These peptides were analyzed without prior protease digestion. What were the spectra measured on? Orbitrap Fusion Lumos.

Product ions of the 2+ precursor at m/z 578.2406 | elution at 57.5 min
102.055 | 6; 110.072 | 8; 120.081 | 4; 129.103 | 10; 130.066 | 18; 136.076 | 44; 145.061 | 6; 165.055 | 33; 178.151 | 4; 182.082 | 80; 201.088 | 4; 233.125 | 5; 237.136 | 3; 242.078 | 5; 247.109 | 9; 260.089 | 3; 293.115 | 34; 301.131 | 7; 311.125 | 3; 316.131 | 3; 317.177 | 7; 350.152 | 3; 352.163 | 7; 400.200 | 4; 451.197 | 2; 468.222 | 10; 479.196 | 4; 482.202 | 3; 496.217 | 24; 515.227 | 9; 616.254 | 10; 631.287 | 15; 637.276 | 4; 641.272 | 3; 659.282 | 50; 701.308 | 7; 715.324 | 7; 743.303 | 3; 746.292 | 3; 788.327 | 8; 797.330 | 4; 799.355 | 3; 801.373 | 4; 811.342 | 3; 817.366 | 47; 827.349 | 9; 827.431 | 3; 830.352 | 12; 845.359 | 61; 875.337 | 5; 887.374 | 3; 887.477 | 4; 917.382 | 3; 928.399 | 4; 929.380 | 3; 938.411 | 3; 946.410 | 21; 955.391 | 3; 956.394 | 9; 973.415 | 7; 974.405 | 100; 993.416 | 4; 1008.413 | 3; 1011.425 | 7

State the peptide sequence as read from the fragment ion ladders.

Precursor m/z 578.2406 at 2+ works out to 1154.467 Da neutral mass.

y ions, from the C-terminus, starting at water plus a proton (19.018):
y1 182.082: +163.064 = Y
y2 311.125: +129.043 = E
y ion 797.330: +486.205 = a gap, left open
y ion 1011.425: +214.095 = possibly D + V (order not shown)
Beyond the last y ion, up to the whole peptide (MH+): 144.05 = possibly G + S (order not shown)

Take a proton (1.007) as the start and read the b series from the N-terminus:
b2 145.061: +144.054 = possibly G + S (order not shown)
b3 260.089: +115.028 = D
b5 496.217: +236.128 = possibly H + V (order not shown)
b6 659.282: +163.065 = Y
b7 845.359: +186.077 = W
b8 974.405: +129.046 = E
Interval from the last b ion to the full peptide (MH+ less H2O): 163.06 = Y

Joining the ladders at b 260.089 and y 797.330: 99.06 = V
Joining the ladders at b 496.217 and y 797.330: 137.07 = H

These steps get as far as (144.054 Da)DVHYWEY, leaving the gaps open.

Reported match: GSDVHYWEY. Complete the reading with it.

- GS: calculated 144.053, observed 144.054
Peptide mass: 1154.467 Da (calculated).

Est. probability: 0.99
Marked peaks:
  974.41 b8+
  182.08 y1+
  845.36 b7+
  659.28 b6+
  817.37 a7+
  136.08 Imm-Y
  293.12 y2-H2O+
  496.22 b5+
  946.41 a8+
  631.29 a6+
  468.22 a5+
  616.25 internal-HYWE
  827.35 b7-H2O+
  515.23 internal-DVHY
  956.39 b8-H2O+
  110.07 Imm-H
  1011.43 y7+
  352.16 internal-DVH
  301.13 internal-HY
  145.06 b2+
  102.06 Imm-E
  242.08 b3-H2O+
  400.20 internal-VHY
  993.42 y7-H2O+
  797.33 y5+
  479.20 y3-H2O+
  641.27 b6-H2O+
  260.09 b3+
  350.15 internal-YW
  237.14 internal-VH
  311.13 y2+
  316.13 internal-WE